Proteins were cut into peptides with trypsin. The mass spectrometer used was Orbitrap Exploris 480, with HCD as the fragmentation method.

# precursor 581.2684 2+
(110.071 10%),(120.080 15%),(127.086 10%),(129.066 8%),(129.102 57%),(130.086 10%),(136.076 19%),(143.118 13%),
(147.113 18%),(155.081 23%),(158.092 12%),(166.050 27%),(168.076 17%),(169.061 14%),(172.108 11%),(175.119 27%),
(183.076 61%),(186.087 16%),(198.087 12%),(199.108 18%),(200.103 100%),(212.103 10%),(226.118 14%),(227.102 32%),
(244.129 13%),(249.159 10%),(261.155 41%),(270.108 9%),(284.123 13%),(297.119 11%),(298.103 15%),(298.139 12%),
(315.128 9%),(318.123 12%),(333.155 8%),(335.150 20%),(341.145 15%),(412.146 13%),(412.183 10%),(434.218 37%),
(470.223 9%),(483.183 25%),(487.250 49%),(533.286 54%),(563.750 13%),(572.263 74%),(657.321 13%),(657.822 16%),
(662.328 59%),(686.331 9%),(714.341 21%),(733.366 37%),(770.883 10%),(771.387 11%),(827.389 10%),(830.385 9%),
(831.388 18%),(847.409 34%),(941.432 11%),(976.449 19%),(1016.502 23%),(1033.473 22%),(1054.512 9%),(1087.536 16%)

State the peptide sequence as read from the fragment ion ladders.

The precursor's neutral mass is 1160.522 Da, given m/z 581.2684 and charge 2+.

y series | from C-terminus | start H2O + H+ (19.018):
y1 175.119: +156.101 = R
y2 335.150: +160.031 = C(+57.02)
y3 434.218: +99.068 = V
y4 533.286: +99.068 = V
y5 662.328: +129.042 = E
y6 733.366: +71.038 = A
y7 847.409: +114.043 = N
y8 976.449: +129.040 = E
y9 1033.473: +57.024 = G
Last y -> MH+ (whole peptide): 128.06 = Q

b fragments, read from the N-terminus, starting with one proton (1.007):
b2 186.087: +185.080 = possibly A + N, or G + Q (order not shown)
b3 315.128: +129.041 = E
b 827.389: +512.261 = residues left unassigned
(MH+ - H2O) less the final b ion: 316.13 = possibly C(+57.02) + R (order not shown)

Matched to QGENAEVVC[Carbamidomethyl]R, 1160.524 Da calc.

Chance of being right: 99%
Fragment annotation: a2 at 158.092, b2-H2O at 168.076, b2-NH3 at 169.061, y1 at 175.119, b2 at 186.087, b3-H2O at 297.119, b3-NH3 at 298.103, b3 at 315.128, y2-NH3 at 318.123, y2 at 335.150, b4-NH3 at 412.146, y3 at 434.218, b5-NH3 at 483.183, y4 at 533.286, precursor-H2O++ at 572.263, y5 at 662.328, y6 at 733.366, b8 at 827.389, y7-NH3 at 830.385, y7 at 847.409, y8 at 976.449, y9 at 1033.473
Probably mixed in: AQLGGPEAGKSEQPENK/3 at m/z 580.62, with y1 at 147.113, b2 at 200.103, y2 at 261.155, y4 at 487.250, y7 at 831.388, y9 at 1016.502, y10 at 1087.536